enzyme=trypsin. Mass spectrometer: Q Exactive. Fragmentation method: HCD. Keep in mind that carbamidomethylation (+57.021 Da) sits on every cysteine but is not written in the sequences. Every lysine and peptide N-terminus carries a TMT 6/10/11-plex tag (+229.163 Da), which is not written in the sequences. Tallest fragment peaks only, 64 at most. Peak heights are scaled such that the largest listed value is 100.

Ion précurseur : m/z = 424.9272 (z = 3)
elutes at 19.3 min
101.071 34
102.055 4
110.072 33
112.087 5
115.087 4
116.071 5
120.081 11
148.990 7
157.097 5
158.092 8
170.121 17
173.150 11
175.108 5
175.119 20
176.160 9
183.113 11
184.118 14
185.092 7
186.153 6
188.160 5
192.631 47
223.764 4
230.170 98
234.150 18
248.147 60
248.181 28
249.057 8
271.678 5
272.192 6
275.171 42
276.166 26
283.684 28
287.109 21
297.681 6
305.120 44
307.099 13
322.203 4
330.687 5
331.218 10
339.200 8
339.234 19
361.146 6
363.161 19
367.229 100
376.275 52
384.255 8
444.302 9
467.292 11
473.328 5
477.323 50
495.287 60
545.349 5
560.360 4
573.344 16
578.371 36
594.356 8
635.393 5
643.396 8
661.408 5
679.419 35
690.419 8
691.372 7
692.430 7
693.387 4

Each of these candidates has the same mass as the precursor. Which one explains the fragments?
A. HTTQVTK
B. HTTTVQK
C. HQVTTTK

Answer: C (HQVTTTK). Matched b and y fragment ions: 4 for A, 3 for B and 10 for C.

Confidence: 0.99
Assigned peaks: imm. Q 101.071, imm. H 110.072, b1 2+ 184.118, whole tag 230.170, b2 2+ 248.147, b3 2+ 297.681, b4-H2O 2+ 339.200, a1 339.234, b1 367.229, y1 376.275, a2 467.292, y2 477.323, b2 495.287, y3-H2O 560.360, y3 578.371, b3 594.356, y4-H2O 661.408, y4 679.419